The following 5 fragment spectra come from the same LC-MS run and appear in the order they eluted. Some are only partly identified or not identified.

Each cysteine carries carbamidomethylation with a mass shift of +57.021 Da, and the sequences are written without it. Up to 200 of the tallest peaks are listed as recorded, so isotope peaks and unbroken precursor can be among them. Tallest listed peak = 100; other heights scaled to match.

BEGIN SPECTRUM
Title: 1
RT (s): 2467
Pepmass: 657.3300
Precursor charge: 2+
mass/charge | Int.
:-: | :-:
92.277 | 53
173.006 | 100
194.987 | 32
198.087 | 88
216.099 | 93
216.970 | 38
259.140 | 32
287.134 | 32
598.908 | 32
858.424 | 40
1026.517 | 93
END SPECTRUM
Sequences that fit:
* GSAAPAPSAAAAAGDK selected as M+1 0.60
Assigned peaks: {"1026.517": "y12", "216.099": "b3", "198.087": "b3-H2O", "858.424": "y10", "259.140": "a4", "287.134": "b4"}

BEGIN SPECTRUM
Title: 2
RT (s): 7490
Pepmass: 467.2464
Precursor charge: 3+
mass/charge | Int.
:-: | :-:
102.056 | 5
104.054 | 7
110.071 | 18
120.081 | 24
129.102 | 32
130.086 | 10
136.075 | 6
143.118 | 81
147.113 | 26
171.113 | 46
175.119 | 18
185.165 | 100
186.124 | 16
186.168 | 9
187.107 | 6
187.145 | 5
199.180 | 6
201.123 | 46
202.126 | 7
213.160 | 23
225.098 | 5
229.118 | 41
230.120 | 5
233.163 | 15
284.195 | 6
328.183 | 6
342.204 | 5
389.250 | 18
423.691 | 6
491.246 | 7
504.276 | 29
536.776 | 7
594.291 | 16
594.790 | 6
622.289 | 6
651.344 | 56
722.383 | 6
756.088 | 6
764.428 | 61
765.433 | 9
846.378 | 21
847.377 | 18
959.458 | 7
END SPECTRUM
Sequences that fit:
* VLDLISHMESQK 0.90
Formula: C60H102N16O20S
Calculated monoisotopic mass: 1398.7177 Da
Precursor mass error: -0.2 ppm
Assigned peaks: {"185.165": "a2", "129.102": "y1-H2O", "147.113": "y1", "213.160": "b2", "846.378": "y7", "847.377": "y7 M+1", "110.071": "imm H", "594.291": "y10²⁺", "130.086": "y1-NH3", "186.168": "a2 M+1", "491.246": "y4", "959.458": "y8", "104.054": "imm M", "536.776": "y9²⁺", "594.790": "y10²⁺ M+1", "328.183": "b3", "622.289": "y5", "423.691": "y7²⁺", "102.056": "imm E", "342.204": "int(LDL)"}

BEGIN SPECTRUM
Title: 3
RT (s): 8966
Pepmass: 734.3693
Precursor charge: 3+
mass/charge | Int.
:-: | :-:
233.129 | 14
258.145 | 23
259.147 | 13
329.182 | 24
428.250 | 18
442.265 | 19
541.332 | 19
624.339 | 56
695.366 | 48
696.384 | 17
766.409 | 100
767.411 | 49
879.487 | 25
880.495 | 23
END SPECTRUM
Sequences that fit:
* SGIALVDKCCGSAIAASNYLK selected as M+3 0.90
Formula: C93H156N26O31S2
Calculated monoisotopic mass: 2197.0871 Da
Protein: Limiting CO2-inducible protein B/C beta carbonyic anhydrase domain-containing protein (THAPSDRAFT_bd672, B8LE19)
Assigned peaks: {"766.409": "y7", "624.339": "y5", "767.411": "y7 M+1", "695.366": "y6", "879.487": "y8", "329.182": "b4", "880.495": "y8 M+1", "258.145": "b3", "541.332": "b6", "442.265": "b5"}

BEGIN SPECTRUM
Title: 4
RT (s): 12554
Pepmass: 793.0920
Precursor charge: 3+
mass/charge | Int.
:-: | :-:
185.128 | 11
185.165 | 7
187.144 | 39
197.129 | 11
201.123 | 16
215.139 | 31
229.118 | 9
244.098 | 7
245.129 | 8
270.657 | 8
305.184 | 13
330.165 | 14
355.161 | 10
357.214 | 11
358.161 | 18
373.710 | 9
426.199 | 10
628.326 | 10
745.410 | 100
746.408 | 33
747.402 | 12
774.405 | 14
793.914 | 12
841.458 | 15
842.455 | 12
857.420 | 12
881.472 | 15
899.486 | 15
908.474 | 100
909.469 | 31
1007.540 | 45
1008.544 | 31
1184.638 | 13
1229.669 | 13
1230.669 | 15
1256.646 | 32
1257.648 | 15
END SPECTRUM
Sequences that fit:
* TLTAVQDAVLEDIVYPTEITGK selected as M+1 0.90
Formula: C106H174N24O37
Calculated monoisotopic mass: 2375.2472 Da
Protein: 40S ribosomal protein S7 (RS7, B8BUN1)
Assigned peaks: {"908.474": "y8", "745.410": "y7", "1007.540": "y9", "187.144": "a2", "746.408": "y7 M+1", "1256.646": "b12", "1008.544": "y9 M+1", "215.139": "b2", "358.161": "int(LED)", "201.123": "y4-NH3²⁺", "881.472": "b9-H2O", "1257.648": "b12 M+1", "899.486": "b9", "305.184": "y3", "197.129": "b2-H2O", "229.118": "int(DI)"}

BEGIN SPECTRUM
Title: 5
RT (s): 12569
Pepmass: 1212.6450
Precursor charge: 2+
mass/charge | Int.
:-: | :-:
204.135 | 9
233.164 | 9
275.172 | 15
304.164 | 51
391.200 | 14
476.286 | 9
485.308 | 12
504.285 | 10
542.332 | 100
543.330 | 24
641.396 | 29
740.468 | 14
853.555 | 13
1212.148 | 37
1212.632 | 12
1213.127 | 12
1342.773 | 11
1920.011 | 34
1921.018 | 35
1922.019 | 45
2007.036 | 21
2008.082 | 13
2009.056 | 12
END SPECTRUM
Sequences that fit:
* GVFISPYSTEFDNILVVGPIAGK selected as M+1 0.99
Formula: C114H175N25O33
Calculated monoisotopic mass: 2422.2784 Da
Assigned peaks: {"542.332": "y6", "304.164": "b3", "1922.019": "y18 M+2", "1212.148": "parent²⁺", "1921.018": "y18 M+1", "1920.011": "y18", "641.396": "y7", "2007.036": "y19", "275.172": "y3", "740.468": "y8", "853.555": "y9", "485.308": "y5", "1342.773": "y13", "504.285": "b5", "204.135": "y2", "476.286": "a5"}

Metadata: The sample: organism: Thalassiosira pseudonana; strain: CCMP1335; material: whole cells; treatment: zinc added (no cobalt); time: log phase; medium: EDTA-buffered trace metal seawater medium. The peptides result from digestion with trypsin. Measurements were performed with Q Exactive as the instrument.